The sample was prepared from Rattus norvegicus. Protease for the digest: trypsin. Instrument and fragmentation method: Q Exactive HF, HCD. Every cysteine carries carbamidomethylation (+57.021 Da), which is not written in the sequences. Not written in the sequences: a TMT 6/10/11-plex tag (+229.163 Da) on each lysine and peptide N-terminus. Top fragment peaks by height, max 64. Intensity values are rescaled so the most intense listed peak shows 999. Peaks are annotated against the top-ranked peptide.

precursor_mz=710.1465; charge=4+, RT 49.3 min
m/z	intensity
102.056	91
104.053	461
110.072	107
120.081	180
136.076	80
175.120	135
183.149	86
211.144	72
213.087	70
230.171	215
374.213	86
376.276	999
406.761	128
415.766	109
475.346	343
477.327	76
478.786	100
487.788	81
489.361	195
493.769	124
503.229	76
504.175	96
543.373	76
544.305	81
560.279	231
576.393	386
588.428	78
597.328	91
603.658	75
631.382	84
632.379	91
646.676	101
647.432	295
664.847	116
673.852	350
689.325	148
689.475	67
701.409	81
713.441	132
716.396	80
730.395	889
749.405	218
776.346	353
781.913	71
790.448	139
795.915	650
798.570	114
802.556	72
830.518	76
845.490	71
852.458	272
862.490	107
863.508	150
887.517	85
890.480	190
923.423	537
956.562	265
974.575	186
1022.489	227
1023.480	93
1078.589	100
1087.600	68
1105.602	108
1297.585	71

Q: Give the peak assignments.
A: 376.276 y1 +K, 475.346 y2 +V, 576.393 y3 +T, 647.432 y4 +A, 863.508 y6 +SE, 790.448 b4, 673.852 b9++, 730.395 b10++ +L, 795.915 b11++ +M, 852.458 b12++ +I, 845.490 y6-H2O, 664.847 b9-H2O++, 102.056 E immonium, 104.053 M immonium, 110.072 H immonium, 120.081 F immonium, 136.076 Y immonium, 230.171 intact tag

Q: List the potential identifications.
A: IFYHPETTQLMILSASEATVK, probability 99%
Probably mixed in: TLVSTVGSMVFSEGEAQR (3+, m/z 709.71): 175.120 y1, 374.213 y3, 543.373 b3, 560.279 y5, 689.325 y6, 830.518 b6, 923.423 y8, 974.575 b8, 1022.489 y9, 1297.585 y12